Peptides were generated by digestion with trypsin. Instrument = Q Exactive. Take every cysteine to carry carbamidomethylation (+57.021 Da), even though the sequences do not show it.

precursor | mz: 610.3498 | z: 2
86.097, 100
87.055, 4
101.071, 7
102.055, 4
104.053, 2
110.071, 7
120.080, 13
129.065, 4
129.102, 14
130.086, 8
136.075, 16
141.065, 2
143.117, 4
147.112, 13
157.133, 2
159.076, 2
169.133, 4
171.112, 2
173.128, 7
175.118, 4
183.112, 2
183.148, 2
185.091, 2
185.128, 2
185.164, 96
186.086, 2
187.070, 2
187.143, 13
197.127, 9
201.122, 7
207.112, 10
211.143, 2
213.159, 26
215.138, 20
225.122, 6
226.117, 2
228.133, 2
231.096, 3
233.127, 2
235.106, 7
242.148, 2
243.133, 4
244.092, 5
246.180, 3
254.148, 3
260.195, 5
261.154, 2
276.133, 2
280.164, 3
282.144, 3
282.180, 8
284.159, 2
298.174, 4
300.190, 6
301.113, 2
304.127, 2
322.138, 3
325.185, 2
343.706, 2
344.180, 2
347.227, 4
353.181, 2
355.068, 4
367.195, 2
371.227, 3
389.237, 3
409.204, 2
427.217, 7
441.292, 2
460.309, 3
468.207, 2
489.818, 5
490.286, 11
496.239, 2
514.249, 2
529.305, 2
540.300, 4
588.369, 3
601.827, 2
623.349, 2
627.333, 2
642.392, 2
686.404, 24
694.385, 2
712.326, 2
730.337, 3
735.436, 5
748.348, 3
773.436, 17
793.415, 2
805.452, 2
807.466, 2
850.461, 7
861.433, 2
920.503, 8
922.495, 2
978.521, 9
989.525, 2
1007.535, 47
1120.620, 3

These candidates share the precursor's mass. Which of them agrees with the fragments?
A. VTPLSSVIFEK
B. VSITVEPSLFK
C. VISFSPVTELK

Answer: C

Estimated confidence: very high, 99%
Interpreted peaks: 86.097: imm. L/I, 102.055: imm. E, 120.080: imm. F, 129.102: y1-H2O, 130.086: y1-NH3, 147.112: y1, 169.133: internal PV-CO, 173.128: internal IS-CO, 183.112: internal IS-H2O, 185.091: internal SP, 185.164: a2, 197.127: internal PV, 201.122: internal IS, 207.112: internal SF-CO, 213.159: b2, 215.138: internal EL-CO, 225.122: internal EL-H2O, 231.096: internal TE, 235.106: internal SF, 243.133: internal EL, 260.195: y2, 280.164: internal PVT-H2O, 282.180: b3-H2O, 284.159: internal SPV, 298.174: internal PVT, 300.190: b3, 304.127: internal SFS-H2O, 322.138: internal SFS, 343.706: y6²⁺, 344.180: internal TEL, 371.227: y3-H2O, 389.237: y3, 427.217: internal PVTE, 490.286: y4, 540.300: internal PVTEL, 686.404: y6, 773.436: y7, 920.503: y8, 989.525: y9-H2O, 1007.535: y9, 1120.620: y10